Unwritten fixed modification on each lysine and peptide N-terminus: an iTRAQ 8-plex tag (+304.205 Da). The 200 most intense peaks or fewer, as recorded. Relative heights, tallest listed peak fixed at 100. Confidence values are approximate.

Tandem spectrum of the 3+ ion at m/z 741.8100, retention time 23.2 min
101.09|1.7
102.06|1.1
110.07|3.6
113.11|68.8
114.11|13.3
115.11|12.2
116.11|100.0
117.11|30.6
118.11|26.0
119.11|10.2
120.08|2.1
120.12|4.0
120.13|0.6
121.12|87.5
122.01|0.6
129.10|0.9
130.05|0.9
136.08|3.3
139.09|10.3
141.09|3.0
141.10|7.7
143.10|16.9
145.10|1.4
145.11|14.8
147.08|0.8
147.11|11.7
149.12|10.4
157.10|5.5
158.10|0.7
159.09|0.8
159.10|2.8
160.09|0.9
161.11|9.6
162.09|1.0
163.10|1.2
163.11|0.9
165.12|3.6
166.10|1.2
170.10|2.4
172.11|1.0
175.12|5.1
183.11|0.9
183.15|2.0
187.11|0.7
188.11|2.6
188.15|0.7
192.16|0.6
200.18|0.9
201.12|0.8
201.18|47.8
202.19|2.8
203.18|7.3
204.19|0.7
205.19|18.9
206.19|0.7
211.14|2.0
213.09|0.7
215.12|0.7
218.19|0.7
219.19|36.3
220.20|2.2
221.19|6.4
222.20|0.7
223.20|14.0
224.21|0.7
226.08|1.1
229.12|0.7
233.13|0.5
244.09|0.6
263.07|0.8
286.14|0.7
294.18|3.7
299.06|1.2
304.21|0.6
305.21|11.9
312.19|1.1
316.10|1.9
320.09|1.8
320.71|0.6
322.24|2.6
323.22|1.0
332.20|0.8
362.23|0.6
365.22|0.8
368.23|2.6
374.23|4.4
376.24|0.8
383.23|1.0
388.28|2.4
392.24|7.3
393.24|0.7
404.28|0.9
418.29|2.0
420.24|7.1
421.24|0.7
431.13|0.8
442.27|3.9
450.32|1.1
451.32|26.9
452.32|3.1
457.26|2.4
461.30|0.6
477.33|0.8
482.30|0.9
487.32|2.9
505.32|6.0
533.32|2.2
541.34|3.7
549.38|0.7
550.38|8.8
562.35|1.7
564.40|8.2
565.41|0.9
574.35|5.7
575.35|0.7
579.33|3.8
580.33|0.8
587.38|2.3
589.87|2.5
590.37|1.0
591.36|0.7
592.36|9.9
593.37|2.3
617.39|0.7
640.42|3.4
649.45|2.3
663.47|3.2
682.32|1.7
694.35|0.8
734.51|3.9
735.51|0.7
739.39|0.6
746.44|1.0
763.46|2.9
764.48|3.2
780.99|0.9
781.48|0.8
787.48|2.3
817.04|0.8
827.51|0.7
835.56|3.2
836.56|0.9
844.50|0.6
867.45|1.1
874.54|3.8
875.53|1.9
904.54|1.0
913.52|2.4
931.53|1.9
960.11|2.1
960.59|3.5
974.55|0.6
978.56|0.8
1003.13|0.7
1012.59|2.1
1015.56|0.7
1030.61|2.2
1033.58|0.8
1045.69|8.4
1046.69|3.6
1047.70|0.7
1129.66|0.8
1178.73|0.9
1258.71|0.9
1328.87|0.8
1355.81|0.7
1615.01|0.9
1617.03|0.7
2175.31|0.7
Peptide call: SLSPGKPLTAVIK (99%)
PTMs: only the fixed ones; Formula: C81[13C]21H179N24[15N]3O26; Bond coverage: 10 of 12; Taxon: Acanthochromis polyacanthus; Observed mass: 2222.408 Da; Residues the ladder does not order: P4-G5, P7-L8
Fragment ions:
reporter	113.11
reporter	114.11
reporter	115.11
reporter	116.11
reporter	117.11
reporter	118.11
reporter	119.11
reporter	120.12
reporter	121.12
intact tag	305.21
b1	392.24
b1 isotope	393.24
y1	451.32
y1 isotope	452.32
a2	477.33
b2-H2O	487.32
b2	505.32
y2	564.40
y2 isotope	565.41
b3-H2O	574.35
b3-H2O isotope	575.35
b6 2+	589.87
b6 2+ isotope	590.37
b3	592.36
b3 isotope	593.37
y3	663.47
y4	734.51
y4 isotope	735.51
b5	746.44
b10 2+	780.99
b10 2+ isotope	781.48
y5	835.56
y5 isotope	836.56
y7	1045.69
y7 isotope	1046.69
b6	1178.73
y10-NH3	1615.01
Probable second peptide in the scan: HVVFGSVVEGM[Oxidation]DVVK [z=3] - b2 541.34, y2 550.38, y3 649.45, y4 764.48, b5 844.50, b6 931.53, b9 1258.71

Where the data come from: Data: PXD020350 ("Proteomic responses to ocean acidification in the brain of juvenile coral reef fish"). The sample analysed here came from Acanthochromis polyacanthus. Experimental condition: material: whole brain; time: juvenile, 5 weeks old; extract: protein, tryptic peptides, SCX fractionated; mixed channels: control and elevated CO2 (short-term, long-term, inter-generational) for sensitive and tolerant parental phenotypes. Proteolysis was carried out with trypsin. The instrument was Q Exactive HF.